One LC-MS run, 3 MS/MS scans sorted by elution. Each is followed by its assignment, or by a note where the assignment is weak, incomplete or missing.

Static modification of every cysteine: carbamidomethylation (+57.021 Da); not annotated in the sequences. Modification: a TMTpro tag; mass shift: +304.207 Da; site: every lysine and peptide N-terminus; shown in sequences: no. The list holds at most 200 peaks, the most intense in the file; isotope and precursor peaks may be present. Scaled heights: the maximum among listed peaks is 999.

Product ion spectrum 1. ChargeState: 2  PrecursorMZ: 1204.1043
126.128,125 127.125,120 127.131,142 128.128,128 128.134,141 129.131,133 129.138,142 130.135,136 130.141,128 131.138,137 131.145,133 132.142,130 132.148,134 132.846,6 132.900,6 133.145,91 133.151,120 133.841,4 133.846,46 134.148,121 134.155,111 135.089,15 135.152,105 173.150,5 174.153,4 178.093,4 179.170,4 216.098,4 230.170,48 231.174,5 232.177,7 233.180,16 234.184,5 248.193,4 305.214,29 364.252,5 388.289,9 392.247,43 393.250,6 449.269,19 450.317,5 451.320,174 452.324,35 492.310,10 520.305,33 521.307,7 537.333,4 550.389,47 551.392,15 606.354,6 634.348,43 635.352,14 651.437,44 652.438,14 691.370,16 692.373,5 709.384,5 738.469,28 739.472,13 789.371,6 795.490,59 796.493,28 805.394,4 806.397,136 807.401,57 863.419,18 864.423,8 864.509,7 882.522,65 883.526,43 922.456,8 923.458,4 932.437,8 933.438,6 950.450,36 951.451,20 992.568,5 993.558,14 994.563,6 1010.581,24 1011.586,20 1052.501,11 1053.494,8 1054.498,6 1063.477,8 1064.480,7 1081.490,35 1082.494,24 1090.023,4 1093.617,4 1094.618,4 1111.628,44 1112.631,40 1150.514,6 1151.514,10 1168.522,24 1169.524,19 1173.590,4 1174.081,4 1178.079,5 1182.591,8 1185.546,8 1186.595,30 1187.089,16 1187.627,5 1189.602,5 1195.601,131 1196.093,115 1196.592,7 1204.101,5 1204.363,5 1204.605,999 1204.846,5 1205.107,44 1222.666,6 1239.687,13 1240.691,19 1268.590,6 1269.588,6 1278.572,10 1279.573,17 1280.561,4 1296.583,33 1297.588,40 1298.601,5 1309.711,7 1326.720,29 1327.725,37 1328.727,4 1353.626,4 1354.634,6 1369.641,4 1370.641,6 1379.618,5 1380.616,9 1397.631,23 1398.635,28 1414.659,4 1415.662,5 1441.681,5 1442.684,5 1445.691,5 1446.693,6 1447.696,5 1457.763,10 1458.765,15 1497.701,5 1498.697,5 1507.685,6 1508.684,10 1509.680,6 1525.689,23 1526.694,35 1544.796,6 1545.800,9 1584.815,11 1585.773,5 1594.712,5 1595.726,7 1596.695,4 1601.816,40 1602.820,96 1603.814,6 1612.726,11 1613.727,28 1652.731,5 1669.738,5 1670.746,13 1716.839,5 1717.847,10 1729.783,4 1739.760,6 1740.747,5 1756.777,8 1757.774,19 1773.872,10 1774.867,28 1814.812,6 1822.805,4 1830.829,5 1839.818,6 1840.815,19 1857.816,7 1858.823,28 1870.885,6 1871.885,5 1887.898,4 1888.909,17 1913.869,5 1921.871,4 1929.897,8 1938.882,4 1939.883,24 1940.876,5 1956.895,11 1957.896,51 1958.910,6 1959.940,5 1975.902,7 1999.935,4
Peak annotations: [(126.128, "reporter ion"), (127.125, "reporter ion"), (127.131, "reporter ion"), (128.128, "reporter ion"), (128.134, "reporter ion"), (129.131, "reporter ion"), (129.138, "reporter ion"), (130.135, "reporter ion"), (130.141, "reporter ion"), (131.138, "reporter ion"), (131.145, "reporter ion"), (132.142, "reporter ion"), (132.148, "reporter ion"), (133.145, "reporter ion"), (133.151, "reporter ion"), (134.148, "reporter ion"), (134.155, "reporter ion"), (135.152, "reporter ion"), (216.098, "int SQ"), (305.214, "intact tag"), (364.252, "a1"), (392.247, "b1"), (393.250, "b1 M+1"), (449.269, "b2"), (451.320, "y1"), (452.324, "y1 M+1"), (492.310, "a3"), (520.305, "b3"), (521.307, "b3 M+1"), (550.389, "y2"), (551.392, "y2 M+1"), (606.354, "a4"), (634.348, "b4"), (635.352, "b4 M+1"), (651.437, "y3"), (652.438, "y3 M+1"), (691.370, "b5"), (692.373, "b5 M+1"), (738.469, "y4"), (739.472, "y4 M+1"), (789.371, "b6-17"), (795.490, "y5"), (796.493, "y5 M+1"), (806.397, "b6"), (807.401, "b6 M+1"), (863.419, "b7"), (864.423, "b7 M+1"), (864.509, "y6-18"), (882.522, "y6"), (883.526, "y6 M+1"), (922.456, "a8"), (923.458, "a8 M+1"), (932.437, "b8-18"), (933.438, "b8-18 M+1"), (950.450, "b8"), (951.451, "b8 M+1"), (992.568, "y7-18"), (993.558, "y7-17"), (994.563, "y7-17 M+1"), (1010.581, "y7"), (1011.586, "y7 M+1"), (1053.494, "a9"), (1054.498, "a9 M+1"), (1063.477, "b9-18"), (1064.480, "b9-18 M+1"), (1081.490, "b9"), (1082.494, "b9 M+1"), (1093.617, "y8-18"), (1094.618, "y8-18 M+1"), (1111.628, "y8"), (1112.631, "y8 M+1"), (1150.514, "b10-18"), (1168.522, "b10"), (1169.524, "b10 M+1"), (1195.601, "precursor-17^2"), (1196.093, "precursor-17^2 M+1"), (1196.592, "precursor-17^2 M+2"), (1204.101, "precursor^2"), (1222.666, "y9-17"), (1239.687, "y9"), (1240.691, "y9 M+1"), (1268.590, "a11"), (1269.588, "a11 M+1"), (1278.572, "b11-18"), (1296.583, "b11"), (1297.588, "b11 M+1"), (1298.601, "b11 M+2"), (1326.720, "y10"), (1327.725, "y10 M+1"), (1328.727, "y10 M+2"), (1369.641, "a12"), (1370.641, "a12 M+1"), (1379.618, "b12-18"), (1380.616, "b12-18 M+1"), (1397.631, "b12"), (1398.635, "b12 M+1"), (1457.763, "y11"), (1458.765, "y11 M+1"), (1497.701, "a13"), (1498.697, "a13 M+1"), (1507.685, "b13-18"), (1508.684, "b13-18 M+1"), (1509.680, "b13-18 M+2"), (1525.689, "b13"), (1526.694, "b13 M+1"), (1544.796, "y12"), (1545.800, "y12 M+1"), (1594.712, "b14-18"), (1595.726, "b14-18 M+1"), (1601.816, "y13"), (1612.726, "b14"), (1669.738, "b15"), (1716.839, "y14"), (1739.760, "b16-17"), (1756.777, "b16"), (1773.872, "y15"), (1839.818, "b17-18"), (1857.816, "b17"), (1870.885, "y16-17"), (1871.885, "y16-17 M+1"), (1887.898, "y16"), (1938.882, "b18-18"), (1956.895, "b18")]
Proposed peptide: SGANGDGSMSQTQSGSTVK
Assignment confidence: near certain, 99%
Other contenders: n/a
Backbone bonds with an ion: 18 of 18 | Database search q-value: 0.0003 | Organism: Achromobacter lyticus | Order taken from the database: none

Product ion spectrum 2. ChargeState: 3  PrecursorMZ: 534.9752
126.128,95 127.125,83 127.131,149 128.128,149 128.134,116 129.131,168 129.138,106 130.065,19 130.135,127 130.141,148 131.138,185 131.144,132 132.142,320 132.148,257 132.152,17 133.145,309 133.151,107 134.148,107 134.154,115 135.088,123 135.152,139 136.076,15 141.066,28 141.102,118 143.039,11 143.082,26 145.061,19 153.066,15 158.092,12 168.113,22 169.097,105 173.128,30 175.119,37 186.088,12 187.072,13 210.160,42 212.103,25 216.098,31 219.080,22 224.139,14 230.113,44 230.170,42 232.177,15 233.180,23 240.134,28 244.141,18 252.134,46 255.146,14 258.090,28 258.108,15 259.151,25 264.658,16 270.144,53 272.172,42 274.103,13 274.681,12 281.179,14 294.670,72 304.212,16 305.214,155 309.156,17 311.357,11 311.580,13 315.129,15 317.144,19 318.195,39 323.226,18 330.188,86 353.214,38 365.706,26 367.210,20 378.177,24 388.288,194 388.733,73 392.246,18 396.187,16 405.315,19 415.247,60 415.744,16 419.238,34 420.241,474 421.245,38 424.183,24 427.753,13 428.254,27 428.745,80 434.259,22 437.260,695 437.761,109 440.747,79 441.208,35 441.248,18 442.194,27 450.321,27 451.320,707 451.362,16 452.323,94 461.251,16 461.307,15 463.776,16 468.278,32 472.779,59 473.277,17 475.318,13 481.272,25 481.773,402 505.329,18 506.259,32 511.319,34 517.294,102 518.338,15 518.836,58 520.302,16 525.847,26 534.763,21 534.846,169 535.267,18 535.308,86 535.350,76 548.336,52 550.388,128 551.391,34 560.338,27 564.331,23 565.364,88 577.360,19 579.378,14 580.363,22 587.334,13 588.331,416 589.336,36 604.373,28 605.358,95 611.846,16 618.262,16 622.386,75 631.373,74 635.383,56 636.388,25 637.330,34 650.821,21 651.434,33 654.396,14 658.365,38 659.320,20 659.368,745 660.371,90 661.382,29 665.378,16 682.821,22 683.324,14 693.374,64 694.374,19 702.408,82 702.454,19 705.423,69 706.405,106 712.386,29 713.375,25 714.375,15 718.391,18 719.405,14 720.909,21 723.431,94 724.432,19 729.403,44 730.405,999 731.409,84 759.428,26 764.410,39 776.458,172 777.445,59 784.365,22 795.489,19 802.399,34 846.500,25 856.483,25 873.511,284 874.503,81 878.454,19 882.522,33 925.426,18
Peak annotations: [(126.128, "reporter ion"), (127.125, "reporter ion"), (127.131, "reporter ion"), (128.128, "reporter ion"), (128.134, "reporter ion"), (129.131, "reporter ion"), (129.138, "reporter ion"), (130.135, "reporter ion"), (130.141, "reporter ion"), (131.138, "reporter ion"), (131.144, "reporter ion"), (132.142, "reporter ion"), (132.148, "reporter ion"), (132.152, "reporter ion"), (133.145, "reporter ion"), (133.151, "reporter ion"), (134.148, "reporter ion"), (134.154, "reporter ion"), (135.152, "reporter ion"), (141.066, "int T[Dehydrated]G"), (141.102, "int PA-28"), (143.082, "int AA"), (169.097, "int PA"), (212.103, "int AT[Dehydrated]G"), (240.134, "int PAA"), (252.134, "int PAT[Dehydrated]"), (305.214, "intact tag"), (309.156, "int PAT[Dehydrated]G"), (353.214, "y4^2"), (388.733, "y5^2"), (392.246, "a1"), (420.241, "b1"), (421.245, "b1 M+1"), (428.254, "y6-18^2"), (428.745, "y6-17^2"), (437.260, "y6^2"), (437.761, "y6^2 M+1"), (451.320, "y1"), (452.323, "y1 M+1"), (463.776, "y7-18^2"), (472.779, "y7^2"), (473.277, "y7^2 M+1"), (517.294, "b2"), (548.336, "y2-17"), (560.338, "a3"), (565.364, "y2"), (588.331, "b3"), (589.336, "b3 M+1"), (604.373, "y3-18"), (605.358, "y3-17"), (622.386, "y3"), (631.373, "a4"), (659.368, "b4"), (660.371, "b4 M+1"), (702.408, "a5"), (705.423, "y4"), (730.405, "b5"), (731.409, "b5 M+1"), (759.428, "y5-17"), (776.458, "y5"), (856.483, "y6-17"), (873.511, "y6")]
Proposed peptide: DPAAAPAT[Dehydrated]GNK
Assignment confidence: toss-up, 55%
Other contenders: other (toss-up, 45%)

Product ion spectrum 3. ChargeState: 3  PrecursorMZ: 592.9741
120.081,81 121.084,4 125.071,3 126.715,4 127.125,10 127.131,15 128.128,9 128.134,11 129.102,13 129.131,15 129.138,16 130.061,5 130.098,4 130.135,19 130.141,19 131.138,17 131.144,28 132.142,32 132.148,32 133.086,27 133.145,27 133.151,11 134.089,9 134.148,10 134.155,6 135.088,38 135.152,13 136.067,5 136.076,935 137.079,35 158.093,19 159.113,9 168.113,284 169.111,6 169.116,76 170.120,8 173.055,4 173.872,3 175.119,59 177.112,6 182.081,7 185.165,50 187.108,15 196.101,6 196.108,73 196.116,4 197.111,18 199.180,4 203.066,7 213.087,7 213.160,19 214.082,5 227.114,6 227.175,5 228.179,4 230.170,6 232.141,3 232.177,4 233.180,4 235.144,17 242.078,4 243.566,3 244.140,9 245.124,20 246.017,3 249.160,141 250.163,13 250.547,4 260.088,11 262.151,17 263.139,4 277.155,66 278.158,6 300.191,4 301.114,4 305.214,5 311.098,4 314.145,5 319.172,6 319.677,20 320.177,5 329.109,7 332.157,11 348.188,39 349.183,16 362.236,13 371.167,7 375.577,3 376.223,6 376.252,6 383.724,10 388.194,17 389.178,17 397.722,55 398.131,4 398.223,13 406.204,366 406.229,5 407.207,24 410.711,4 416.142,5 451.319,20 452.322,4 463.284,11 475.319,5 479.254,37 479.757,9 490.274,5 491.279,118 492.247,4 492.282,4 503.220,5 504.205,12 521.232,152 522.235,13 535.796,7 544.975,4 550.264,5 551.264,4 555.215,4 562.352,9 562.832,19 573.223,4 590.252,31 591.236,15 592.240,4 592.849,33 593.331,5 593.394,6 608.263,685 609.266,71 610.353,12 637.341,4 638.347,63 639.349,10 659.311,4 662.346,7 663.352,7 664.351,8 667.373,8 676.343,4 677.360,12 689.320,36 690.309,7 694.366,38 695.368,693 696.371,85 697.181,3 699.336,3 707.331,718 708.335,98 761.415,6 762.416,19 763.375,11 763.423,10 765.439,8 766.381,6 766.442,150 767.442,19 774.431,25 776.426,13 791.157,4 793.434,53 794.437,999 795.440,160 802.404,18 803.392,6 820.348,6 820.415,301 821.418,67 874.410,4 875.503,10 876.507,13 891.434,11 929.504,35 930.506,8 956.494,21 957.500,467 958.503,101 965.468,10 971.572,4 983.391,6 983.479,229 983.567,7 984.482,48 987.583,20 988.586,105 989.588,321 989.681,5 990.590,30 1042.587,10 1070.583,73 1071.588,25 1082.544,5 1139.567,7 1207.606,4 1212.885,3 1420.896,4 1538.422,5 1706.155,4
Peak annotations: [(120.081, "imm(F)"), (121.084, "imm(F) M+1"), (127.125, "reporter ion"), (127.131, "reporter ion"), (128.128, "reporter ion"), (128.134, "reporter ion"), (129.131, "reporter ion"), (129.138, "reporter ion"), (130.135, "reporter ion"), (130.141, "reporter ion"), (131.138, "reporter ion"), (131.144, "reporter ion"), (132.142, "reporter ion"), (132.148, "reporter ion"), (133.145, "reporter ion"), (133.151, "reporter ion"), (134.148, "reporter ion"), (134.155, "reporter ion"), (135.152, "reporter ion"), (136.076, "imm(Y)"), (137.079, "imm(Y) M+1"), (158.093, "y1-17"), (159.113, "int VS-28"), (173.055, "int DG"), (175.119, "y1"), (185.165, "int LV-28"), (187.108, "int VS"), (203.066, "int SD"), (213.160, "int LV"), (235.144, "int VY-28"), (242.078, "int SDG-18"), (244.140, "y2-18"), (245.124, "y2-17"), (249.160, "int YL-28"), (250.163, "int YL-28 M+1"), (260.088, "int SDG"), (262.151, "y2"), (263.139, "int VY"), (277.155, "int YL"), (278.158, "int YL M+1"), (300.191, "int LVS"), (305.214, "intact tag"), (332.157, "y3-17"), (349.183, "y3"), (362.236, "b1"), (376.223, "int VYL"), (388.194, "y4-18"), (389.178, "y4-17"), (406.204, "y4"), (407.207, "y4 M+1"), (410.711, "y8^2"), (463.284, "a2"), (491.279, "b2"), (492.247, "y9^2"), (492.282, "b2 M+1"), (503.220, "y5-18"), (504.205, "y5-17"), (521.232, "y5"), (522.235, "y5 M+1"), (590.252, "y6-18"), (591.236, "y6-17"), (592.240, "y6-17 M+1"), (608.263, "y6"), (609.266, "y6 M+1"), (610.353, "a3"), (638.347, "b3"), (639.349, "b3 M+1"), (667.373, "a4"), (677.360, "b4-18"), (689.320, "y7-18"), (690.309, "y7-17"), (695.368, "b4"), (696.371, "b4 M+1"), (699.336, "y13-18^2"), (707.331, "y7"), (708.335, "y7 M+1"), (766.442, "a5"), (767.442, "a5 M+1"), (776.426, "b5-18"), (794.437, "b5"), (795.440, "b5 M+1"), (802.404, "y8-18"), (803.392, "y8-17"), (820.415, "y8"), (821.418, "y8 M+1"), (929.504, "a6"), (930.506, "a6 M+1"), (957.500, "b6"), (958.503, "b6 M+1"), (965.468, "y9-18"), (983.479, "y9"), (984.482, "y9 M+1"), (1042.587, "a7"), (1070.583, "b7"), (1071.588, "b7 M+1"), (1082.544, "y10"), (1139.567, "y11")]
Proposed peptide: GEFGVYLVSDGSSR
Assignment confidence: near certain, 99%
Other contenders: n/a
Backbone bonds with an ion: 13 of 13 | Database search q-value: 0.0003 | Organism: Mus musculus | Order taken from the database: none

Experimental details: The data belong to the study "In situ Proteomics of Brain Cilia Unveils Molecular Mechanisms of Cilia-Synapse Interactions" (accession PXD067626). Organism(s): Mus musculus. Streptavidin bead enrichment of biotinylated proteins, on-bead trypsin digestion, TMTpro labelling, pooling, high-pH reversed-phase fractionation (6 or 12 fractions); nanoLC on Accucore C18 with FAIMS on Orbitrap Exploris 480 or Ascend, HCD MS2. Conditions of this sample: extract: streptavidin-enriched biotinylated proteins; fraction: fraction 5. Cleaved with trypsin. The fragmentation method was HCD.